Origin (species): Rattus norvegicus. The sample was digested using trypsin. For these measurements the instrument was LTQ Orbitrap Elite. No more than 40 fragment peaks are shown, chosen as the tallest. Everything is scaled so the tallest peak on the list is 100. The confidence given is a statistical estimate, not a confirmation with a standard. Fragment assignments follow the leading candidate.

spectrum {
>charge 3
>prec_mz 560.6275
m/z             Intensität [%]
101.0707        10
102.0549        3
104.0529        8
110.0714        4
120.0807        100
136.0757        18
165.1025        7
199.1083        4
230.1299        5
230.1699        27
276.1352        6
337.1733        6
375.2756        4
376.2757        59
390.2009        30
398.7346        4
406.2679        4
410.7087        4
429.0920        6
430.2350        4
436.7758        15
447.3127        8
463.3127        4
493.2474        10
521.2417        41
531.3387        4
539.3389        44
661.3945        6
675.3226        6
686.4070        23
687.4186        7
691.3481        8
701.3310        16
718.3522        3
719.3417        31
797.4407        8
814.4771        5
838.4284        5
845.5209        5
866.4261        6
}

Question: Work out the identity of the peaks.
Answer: [(376.2757, "y(1)"), (539.3389, "y(2)"), (686.4070, "y(3)"), (390.2009, "b(1)"), (521.2417, "b(2)"), (719.3417, "b(4)"), (797.4407, "y(4)-NH3"), (701.3310, "b(4)-H2O"), (493.2474, "a(2)"), (691.3481, "a(4)"), (199.1083, "internal-PT"), (276.1352, "internal-FQ"), (101.0707, "immonium Q"), (104.0529, "immonium M"), (120.0807, "immonium F"), (136.0757, "immonium Y"), (230.1699, "cleaved tag")]

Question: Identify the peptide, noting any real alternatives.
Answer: [+229.1629]-C[+57.0215]MPTFQFYK[+229.1629]
Assignment confidence: 0.99

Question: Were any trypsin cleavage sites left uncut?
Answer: The peptide contains none.

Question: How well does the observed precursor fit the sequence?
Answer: Computed m/z 560.6278, giving -0.6 ppm error.